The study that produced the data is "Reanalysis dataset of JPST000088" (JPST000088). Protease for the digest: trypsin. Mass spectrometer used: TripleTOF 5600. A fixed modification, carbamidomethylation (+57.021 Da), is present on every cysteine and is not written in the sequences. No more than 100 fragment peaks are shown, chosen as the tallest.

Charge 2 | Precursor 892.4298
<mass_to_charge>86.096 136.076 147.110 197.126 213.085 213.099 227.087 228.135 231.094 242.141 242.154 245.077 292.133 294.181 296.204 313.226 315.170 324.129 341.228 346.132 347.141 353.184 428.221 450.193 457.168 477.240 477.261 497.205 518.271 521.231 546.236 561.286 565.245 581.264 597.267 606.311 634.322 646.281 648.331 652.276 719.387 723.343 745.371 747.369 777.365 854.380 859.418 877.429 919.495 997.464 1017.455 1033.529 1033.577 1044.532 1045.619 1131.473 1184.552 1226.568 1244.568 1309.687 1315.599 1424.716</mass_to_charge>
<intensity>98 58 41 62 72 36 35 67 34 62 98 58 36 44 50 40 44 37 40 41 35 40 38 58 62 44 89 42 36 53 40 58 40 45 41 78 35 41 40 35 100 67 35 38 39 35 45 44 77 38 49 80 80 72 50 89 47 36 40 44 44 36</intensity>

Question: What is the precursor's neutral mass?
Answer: The neutral mass is 1782.845 Da, from (m/z − 1.00728) × 2.

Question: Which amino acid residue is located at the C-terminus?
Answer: Residue: lysine (K).

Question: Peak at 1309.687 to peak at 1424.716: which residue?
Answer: The distance between the peaks is 115.029, which fits the residue mass of aspartate (D), 115.027.

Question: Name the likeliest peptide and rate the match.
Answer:
  ETEDYLNSLLEGCLK, 99%

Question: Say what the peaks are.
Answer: 86.096: immonium L/I, 136.076: immonium Y, 147.110: y1, 213.085: b2-H2O, 231.094: b2, 477.240: y4, 719.387: y6, 777.365: y13++, 919.495: y8, 1033.529: y9, 1309.687: y11, 1424.716: y12

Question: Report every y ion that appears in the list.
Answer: y1, y4, y6, y8, y9, y11, y12 and y13.

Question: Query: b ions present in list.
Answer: b2.

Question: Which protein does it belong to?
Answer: Consortin (CNST, Q6PJW8), residues 543 to 557.